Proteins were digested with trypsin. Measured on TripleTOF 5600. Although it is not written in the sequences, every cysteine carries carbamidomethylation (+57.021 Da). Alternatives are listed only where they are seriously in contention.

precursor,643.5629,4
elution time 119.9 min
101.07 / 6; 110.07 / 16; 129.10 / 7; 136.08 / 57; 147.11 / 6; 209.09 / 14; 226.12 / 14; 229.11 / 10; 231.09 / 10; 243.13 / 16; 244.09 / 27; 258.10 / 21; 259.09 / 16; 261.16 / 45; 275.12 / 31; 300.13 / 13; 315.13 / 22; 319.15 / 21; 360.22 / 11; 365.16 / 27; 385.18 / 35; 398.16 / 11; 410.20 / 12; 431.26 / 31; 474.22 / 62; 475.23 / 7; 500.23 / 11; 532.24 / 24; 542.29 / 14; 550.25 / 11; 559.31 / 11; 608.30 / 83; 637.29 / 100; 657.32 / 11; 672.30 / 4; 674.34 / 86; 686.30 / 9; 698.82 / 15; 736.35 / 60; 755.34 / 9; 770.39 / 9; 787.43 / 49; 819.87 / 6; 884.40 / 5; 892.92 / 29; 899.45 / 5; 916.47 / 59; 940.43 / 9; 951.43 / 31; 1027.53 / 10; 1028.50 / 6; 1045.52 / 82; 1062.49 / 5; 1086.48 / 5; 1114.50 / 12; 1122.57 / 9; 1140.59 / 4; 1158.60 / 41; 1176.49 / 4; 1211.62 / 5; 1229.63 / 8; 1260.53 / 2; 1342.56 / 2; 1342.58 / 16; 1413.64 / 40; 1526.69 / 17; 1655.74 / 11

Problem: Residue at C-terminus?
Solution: K (lysine).

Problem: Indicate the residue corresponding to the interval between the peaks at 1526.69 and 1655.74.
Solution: The distance between the peaks is 129.05, which fits the residue mass of glutamate (E), 129.04.

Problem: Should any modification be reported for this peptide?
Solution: Yes. On the peptide: deamidation on Q15.

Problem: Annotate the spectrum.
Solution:
y1 147.11
y2 261.16
y3 360.22
y4 431.26
y5 559.31
y6 674.34
y7 787.43
y8 916.47
y9 1045.52
y10 1158.60
y11 1229.63
b2 275.12
b4 474.22
b5 637.29
b5^2 319.15
b6 736.35
b8 951.43
b9 1114.50
b11 1342.58
b12 1413.64
b13 1526.69
b14 1655.74
b15^2 892.92
y1-H2O 129.10
y5-NH3 542.29
y6-NH3 657.32
y7-NH3 770.39
y8-NH3 899.45
y9-NH3 1028.50
y10-H2O 1140.59
y11-H2O 1211.62
b3-H2O 385.18
b7-H2O^2 410.20
b12-NH3^2 698.82
b13-NH3^2 755.34
b14-NH3^2 819.87
b15-NH3^2 884.40
b16-H2O^2 940.43
b18-NH3^2 1062.49
EQ(+0.98)-CO internal 231.09
LE internal 243.13
EQ(+0.98) internal 259.09
NNA internal 300.13
imm. Q 101.07
imm. H 110.07
imm. Y 136.08

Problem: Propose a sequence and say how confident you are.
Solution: HHQAYVTNYNNALEQ(+0.98)LDQAVNK
Chance of being right: 0.99